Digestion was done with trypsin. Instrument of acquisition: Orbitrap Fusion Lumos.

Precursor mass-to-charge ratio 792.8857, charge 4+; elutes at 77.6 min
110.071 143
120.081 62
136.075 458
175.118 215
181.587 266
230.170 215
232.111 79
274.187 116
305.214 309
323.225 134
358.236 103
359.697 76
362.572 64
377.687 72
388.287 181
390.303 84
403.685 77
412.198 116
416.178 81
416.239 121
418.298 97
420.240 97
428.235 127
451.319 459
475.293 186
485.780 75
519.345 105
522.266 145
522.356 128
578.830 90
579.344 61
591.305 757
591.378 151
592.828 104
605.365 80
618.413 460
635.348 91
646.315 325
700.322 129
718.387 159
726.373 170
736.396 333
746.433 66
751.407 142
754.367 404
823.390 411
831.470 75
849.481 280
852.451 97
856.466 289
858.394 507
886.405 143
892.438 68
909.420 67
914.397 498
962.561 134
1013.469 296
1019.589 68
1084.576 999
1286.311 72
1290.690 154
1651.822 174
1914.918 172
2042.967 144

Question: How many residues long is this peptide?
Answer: Residue count: 21.

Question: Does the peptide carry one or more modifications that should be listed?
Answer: Yes, the peptide carries a TMTpro tag on the N-terminus, deamidation on N1, carbamidomethylation on C5 and a TMTpro tag on K14.

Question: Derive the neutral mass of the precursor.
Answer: Subtract 1.00728 from the m/z and multiply the result by 4: 3167.514 Da.

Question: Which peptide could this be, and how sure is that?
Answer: [TMTpro]-N[Deamidated]GNYC[Carbamidomethyl]VLQMDQSYK[TMTpro]PDENEVR [0.95]

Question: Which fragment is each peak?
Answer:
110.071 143 n/a
120.081 62 n/a
136.075 458 Y immonium
175.118 215 y1
181.587 266 n/a
230.170 215 n/a
232.111 79 n/a
274.187 116 y2
305.214 309 cleaved tag
323.225 134 n/a
358.236 103 n/a
359.697 76 n/a
362.572 64 n/a
377.687 72 n/a
388.287 181 n/a
390.303 84 n/a
403.685 77 n/a
412.198 116 n/a
416.178 81 n/a
416.239 121 n/a
418.298 97 n/a
420.240 97 b1
428.235 127 n/a
451.319 459 n/a
475.293 186 n/a
485.780 75 n/a
519.345 105 n/a
522.266 145 n/a
522.356 128 n/a
578.830 90 n/a
579.344 61 n/a
591.305 757 b3
591.378 151 n/a
592.828 104 n/a
605.365 80 n/a
618.413 460 n/a
635.348 91 n/a
646.315 325 y5
700.322 129 n/a
718.387 159 n/a
726.373 170 a4
736.396 333 n/a
746.433 66 n/a
751.407 142 n/a
754.367 404 b4
823.390 411 n/a
831.470 75 n/a
849.481 280 n/a
852.451 97 n/a
856.466 289 n/a
858.394 507 y7
886.405 143 a5
892.438 68 y12++
909.420 67 n/a
914.397 498 b5
962.561 134 n/a
1013.469 296 b6
1019.589 68 n/a
1084.576 999 n/a
1286.311 72 n/a
1290.690 154 y8
1651.822 174 y11-NH3
1914.918 172 y13
2042.967 144 y14